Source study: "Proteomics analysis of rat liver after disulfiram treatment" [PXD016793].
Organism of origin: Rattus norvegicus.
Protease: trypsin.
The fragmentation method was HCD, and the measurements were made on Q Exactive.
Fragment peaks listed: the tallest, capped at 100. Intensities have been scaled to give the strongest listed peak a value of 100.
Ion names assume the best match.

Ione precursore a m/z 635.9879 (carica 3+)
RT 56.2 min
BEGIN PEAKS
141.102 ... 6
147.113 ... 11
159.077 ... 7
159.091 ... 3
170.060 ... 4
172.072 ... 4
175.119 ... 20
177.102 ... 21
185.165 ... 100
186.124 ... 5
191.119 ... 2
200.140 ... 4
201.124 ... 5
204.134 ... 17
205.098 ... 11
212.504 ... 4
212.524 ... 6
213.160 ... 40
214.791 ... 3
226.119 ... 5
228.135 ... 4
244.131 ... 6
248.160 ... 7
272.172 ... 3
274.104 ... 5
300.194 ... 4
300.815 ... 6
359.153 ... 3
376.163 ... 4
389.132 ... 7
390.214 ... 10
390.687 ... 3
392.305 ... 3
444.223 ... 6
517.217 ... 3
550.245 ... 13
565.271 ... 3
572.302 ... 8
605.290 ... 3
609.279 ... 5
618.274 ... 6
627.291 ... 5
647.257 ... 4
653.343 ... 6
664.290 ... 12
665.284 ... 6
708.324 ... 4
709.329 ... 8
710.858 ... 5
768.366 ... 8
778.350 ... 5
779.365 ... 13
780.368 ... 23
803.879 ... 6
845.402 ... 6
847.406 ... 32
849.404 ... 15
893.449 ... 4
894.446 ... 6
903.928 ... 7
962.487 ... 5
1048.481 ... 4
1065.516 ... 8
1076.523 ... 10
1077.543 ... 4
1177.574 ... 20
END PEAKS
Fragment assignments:
y1	147.113
y2	204.134
y3	390.214
y4	550.245
y5	664.290
y6	849.404
y7	962.487
y8	1076.523
y9	1177.574
y10++	653.343
y11++	710.858
y12++	768.366
y13++	803.879
y14++	847.406
y14+++	565.271
y15++	903.928
b2	213.160
b3	300.194
y2-H2O	186.124
y5-NH3	647.257
a2	185.165
internal SA	159.077
internal NI-CO	200.140
internal LS	201.124
internal NI	228.135
internal DK	244.131
internal SAD	274.104
internal DDK	359.153
internal SADD	389.132
W immonium	159.091
Proposed sequence: VLSADDKTNIK[Carbamidomethyl]NC[Carbamidomethyl]WGK
Estimated probability: 90%
PTMs: carbamidomethylation on K11 and carbamidomethylation on C13
Formula: C81H132N24O27S
Calculated monoisotopic mass: 1904.9414 Da
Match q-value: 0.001
Residues whose order the peaks leave open: none